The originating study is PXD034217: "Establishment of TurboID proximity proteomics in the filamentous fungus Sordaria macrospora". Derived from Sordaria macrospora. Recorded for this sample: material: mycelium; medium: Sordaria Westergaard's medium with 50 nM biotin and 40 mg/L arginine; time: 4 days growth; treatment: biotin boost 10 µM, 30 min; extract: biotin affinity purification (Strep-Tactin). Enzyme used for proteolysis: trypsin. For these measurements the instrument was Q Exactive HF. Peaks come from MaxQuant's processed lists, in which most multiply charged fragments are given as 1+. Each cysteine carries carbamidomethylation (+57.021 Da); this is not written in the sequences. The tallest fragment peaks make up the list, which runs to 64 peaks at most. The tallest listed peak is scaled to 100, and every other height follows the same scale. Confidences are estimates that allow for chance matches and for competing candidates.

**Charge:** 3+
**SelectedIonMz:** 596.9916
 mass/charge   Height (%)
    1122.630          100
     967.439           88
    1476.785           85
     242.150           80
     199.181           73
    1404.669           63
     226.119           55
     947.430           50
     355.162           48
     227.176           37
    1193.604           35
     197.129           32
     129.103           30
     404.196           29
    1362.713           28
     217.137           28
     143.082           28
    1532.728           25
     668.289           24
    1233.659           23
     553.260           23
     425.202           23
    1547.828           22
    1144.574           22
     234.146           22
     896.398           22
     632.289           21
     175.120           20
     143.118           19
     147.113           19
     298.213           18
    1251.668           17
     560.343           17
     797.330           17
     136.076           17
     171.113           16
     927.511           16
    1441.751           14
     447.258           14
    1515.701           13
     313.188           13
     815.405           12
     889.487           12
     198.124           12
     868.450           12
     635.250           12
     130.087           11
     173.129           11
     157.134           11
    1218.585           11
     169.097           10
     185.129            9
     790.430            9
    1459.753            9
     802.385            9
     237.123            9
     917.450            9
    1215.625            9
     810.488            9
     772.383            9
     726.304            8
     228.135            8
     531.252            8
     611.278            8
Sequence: AAVAPQEPSQHLLNVSK
Probability correct: 0.99
Mods: none
Calculated monoisotopic mass: 1787.9530 Da
Precursor error: -0.0 ppm
From protein: Cysteine synthase 1 (SMACR_02214, A0A8S8ZU07)
Order not fixed by the main ion series: P5-Q6, P8-Q10, H11-L12, N14-V15
Peak annotations:
y1-H2O 129.103
y1-NH3 130.087
b2 143.082
y1 147.113
y2 234.146
b3 242.150
b4 313.188
PQE internal 355.162
y4 447.258
y5 560.343
y7 810.488
y10 1122.630
y11-H2O 1233.659
y11 1251.668
y12-NH3 1362.713
y13-NH3 1459.753
y13 1476.785
y14 1547.828